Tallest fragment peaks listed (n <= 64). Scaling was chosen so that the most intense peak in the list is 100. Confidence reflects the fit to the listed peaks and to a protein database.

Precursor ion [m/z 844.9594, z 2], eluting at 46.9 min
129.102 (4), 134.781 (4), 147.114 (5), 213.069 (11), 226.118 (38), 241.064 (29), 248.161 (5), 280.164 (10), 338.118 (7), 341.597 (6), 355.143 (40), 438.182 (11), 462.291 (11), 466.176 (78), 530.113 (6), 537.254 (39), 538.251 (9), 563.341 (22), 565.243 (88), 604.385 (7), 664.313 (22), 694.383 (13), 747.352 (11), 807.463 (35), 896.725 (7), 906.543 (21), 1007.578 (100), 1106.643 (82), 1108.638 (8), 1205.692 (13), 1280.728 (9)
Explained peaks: 129.102 y1-H2O, 147.114 y1, 226.118 int. PQ, 248.161 y2, 355.143 b3, 462.291 y4, 466.176 b4-NH3, 563.341 y5, 565.243 b5-NH3, 664.313 b6-NH3, 694.383 y6, 807.463 y7, 906.543 y8, 1007.578 y9, 1106.643 y10
Matches: {"C(cam)PPQVVTVLMTTLTK with an M+1 precursor": "good, 90%"}
Calculated mass: 1686.9049 Da
Matched intensity: 75%
Cleavages seen: 10 of 14
From protein: AP-5 complex subunit zeta-1 (AP5Z1, O43299)
Measured neutral mass: 1687.904 Da (M+1 peak)

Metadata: Taxon: Homo sapiens. Precursors were fragmented using HCD.